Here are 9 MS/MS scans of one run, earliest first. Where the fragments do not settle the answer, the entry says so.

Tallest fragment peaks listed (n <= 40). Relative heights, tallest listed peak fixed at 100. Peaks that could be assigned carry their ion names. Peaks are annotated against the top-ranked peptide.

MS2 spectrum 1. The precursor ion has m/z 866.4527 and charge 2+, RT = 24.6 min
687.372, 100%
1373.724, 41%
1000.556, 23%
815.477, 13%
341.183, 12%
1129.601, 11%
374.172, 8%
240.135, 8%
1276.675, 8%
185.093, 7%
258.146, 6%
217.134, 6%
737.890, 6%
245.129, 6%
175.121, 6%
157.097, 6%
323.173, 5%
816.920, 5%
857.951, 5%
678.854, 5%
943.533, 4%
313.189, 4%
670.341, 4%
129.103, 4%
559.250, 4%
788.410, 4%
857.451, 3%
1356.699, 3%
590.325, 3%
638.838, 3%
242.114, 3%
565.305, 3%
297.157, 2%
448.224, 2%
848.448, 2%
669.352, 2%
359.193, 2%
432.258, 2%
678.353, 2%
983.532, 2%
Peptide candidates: none found

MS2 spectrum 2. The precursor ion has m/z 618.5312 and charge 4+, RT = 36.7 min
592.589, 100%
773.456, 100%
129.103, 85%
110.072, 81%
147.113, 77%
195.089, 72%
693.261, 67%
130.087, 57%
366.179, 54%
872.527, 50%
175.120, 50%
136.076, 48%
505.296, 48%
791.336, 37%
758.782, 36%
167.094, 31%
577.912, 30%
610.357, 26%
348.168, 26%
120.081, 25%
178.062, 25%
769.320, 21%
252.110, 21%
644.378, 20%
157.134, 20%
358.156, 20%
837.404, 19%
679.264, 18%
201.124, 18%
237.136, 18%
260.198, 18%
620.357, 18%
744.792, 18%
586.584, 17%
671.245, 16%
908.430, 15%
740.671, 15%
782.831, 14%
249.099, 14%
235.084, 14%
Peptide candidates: no peptide assigned

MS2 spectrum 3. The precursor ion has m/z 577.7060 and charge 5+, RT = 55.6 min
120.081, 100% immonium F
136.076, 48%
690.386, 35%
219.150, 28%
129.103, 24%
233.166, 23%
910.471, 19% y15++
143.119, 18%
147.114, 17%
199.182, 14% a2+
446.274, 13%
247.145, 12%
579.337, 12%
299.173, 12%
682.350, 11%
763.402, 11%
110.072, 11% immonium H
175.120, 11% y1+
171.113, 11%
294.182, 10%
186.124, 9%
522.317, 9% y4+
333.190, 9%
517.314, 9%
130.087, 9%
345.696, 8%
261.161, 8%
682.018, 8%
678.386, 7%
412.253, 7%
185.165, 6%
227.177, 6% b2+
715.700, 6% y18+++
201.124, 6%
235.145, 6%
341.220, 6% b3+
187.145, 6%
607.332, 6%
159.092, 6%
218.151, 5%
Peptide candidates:
#1 IINVIGEPIDERGDINTDHFLPIHR via the M+1 peak	about even, 40%
#2 IINVIGEPIDERGDIN[Deamidated]TDHFLPIHR	less likely, 10%
#3 IIN[Deamidated]VIGEPIDERGDINTDHFLPIHR	less likely, 5%

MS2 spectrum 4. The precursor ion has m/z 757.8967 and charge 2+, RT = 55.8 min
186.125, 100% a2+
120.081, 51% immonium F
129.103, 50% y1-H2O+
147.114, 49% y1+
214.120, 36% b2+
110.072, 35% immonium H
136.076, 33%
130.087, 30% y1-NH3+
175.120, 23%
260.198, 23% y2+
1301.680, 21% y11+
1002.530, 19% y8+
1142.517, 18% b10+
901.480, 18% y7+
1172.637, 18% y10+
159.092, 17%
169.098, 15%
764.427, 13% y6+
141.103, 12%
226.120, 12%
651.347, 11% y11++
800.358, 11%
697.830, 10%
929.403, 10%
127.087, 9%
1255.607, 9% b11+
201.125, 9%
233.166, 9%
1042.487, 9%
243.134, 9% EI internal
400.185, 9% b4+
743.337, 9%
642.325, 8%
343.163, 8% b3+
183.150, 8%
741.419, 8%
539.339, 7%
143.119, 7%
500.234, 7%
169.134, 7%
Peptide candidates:
#1 NVEGLTHFDEILK	almost certain, 99%

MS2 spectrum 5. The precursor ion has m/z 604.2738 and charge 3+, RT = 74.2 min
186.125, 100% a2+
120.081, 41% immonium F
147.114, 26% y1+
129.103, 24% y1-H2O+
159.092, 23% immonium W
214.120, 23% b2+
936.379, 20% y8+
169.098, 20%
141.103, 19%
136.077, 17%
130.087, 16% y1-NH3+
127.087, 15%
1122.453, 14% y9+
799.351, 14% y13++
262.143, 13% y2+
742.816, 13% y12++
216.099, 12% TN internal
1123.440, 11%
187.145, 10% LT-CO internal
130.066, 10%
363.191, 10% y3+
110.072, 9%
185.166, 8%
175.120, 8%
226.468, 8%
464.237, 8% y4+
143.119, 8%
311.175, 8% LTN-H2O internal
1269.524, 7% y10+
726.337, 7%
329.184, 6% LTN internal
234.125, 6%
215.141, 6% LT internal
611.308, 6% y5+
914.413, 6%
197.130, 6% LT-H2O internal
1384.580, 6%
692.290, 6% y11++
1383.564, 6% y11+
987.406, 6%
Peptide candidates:
#1 NVLTNFWGMDFTTDK and a sodium ion in place of a proton (+21.982 Da), position not fixed by the fragments	highly likely, 90%

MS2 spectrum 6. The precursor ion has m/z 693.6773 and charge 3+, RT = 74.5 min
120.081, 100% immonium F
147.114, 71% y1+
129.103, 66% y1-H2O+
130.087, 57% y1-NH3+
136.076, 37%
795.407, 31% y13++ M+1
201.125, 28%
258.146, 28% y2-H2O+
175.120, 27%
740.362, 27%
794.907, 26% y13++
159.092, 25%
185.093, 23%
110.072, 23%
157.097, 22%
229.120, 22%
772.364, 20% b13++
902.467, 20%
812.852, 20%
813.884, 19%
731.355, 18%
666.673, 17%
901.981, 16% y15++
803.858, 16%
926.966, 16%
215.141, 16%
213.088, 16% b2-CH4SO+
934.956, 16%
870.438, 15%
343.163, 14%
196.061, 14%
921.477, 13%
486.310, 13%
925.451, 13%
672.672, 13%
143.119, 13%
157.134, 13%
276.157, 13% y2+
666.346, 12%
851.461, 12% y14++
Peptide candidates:
#1 EM[Oxidation]TLGFVDLLRDDFIEK plus a sodium ion in place of a proton (+21.982 Da), site not determined	about even, 40%

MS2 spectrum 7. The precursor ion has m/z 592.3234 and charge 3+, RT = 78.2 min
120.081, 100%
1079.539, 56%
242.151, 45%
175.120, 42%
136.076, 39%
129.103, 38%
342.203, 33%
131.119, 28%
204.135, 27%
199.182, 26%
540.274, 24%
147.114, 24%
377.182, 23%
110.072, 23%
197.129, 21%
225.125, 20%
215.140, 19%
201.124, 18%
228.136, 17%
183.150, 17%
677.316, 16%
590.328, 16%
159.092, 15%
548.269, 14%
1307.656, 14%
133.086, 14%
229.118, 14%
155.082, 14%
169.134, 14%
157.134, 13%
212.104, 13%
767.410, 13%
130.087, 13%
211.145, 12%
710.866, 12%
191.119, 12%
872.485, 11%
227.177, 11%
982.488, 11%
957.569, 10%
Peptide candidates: unassigned

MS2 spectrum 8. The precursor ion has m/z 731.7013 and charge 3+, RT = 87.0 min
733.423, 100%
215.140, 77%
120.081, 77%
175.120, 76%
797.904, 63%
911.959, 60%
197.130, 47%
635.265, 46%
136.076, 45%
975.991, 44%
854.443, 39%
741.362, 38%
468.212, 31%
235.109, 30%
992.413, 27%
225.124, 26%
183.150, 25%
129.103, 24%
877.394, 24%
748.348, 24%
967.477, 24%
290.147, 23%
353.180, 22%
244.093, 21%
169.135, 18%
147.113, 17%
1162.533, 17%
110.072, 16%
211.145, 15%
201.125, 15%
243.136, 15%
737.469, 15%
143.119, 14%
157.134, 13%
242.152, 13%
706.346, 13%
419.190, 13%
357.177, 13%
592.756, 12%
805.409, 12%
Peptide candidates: none found

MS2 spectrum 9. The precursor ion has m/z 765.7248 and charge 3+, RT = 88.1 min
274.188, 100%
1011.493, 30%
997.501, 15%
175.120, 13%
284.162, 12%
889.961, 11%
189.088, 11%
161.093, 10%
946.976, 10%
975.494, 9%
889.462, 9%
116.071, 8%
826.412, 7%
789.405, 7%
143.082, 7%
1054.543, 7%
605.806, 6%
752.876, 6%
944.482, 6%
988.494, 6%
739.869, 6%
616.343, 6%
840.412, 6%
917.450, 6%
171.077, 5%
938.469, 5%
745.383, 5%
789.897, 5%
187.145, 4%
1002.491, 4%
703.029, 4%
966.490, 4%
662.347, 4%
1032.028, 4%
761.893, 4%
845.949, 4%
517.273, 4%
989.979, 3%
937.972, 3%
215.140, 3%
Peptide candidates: no reliable match

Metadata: Digested with trypsin. Dissociation method: HCD.